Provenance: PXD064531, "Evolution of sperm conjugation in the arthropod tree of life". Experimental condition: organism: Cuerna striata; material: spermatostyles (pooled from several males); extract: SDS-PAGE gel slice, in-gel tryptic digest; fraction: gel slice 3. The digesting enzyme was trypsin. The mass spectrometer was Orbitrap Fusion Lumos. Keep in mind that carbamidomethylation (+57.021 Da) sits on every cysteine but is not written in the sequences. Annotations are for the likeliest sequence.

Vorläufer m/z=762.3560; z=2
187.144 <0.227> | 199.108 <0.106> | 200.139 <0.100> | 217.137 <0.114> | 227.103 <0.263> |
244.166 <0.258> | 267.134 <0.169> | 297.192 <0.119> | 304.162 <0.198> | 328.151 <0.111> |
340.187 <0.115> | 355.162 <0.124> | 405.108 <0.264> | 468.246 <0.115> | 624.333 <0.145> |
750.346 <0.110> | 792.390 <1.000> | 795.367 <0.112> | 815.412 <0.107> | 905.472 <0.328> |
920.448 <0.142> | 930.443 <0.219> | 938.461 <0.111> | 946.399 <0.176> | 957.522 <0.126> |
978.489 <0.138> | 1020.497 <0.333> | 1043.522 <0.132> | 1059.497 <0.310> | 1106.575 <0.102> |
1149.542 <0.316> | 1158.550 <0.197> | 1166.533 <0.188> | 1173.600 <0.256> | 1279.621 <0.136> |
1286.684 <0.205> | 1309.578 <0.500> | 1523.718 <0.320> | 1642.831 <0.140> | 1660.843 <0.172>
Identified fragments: y6 at 792.39, y10 at 1309.58, y8 at 1020.50, y7 at 905.47, y9 at 1149.54, internal CED at 405.11, a2 at 187.14, y2 at 304.16
Proposed peptide: TLCEDLPLYDER (99%)
Chemical formula: C65H102N16O24S | Calculated monoisotopic mass: 1522.6974 Da | Precursor mass error: +0.1 ppm | Bond coverage: 6 of 11 | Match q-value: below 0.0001 | Observed mass: 1522.697 Da | Residues the ladder does not order: T1-L2, P7-D10, E11-R12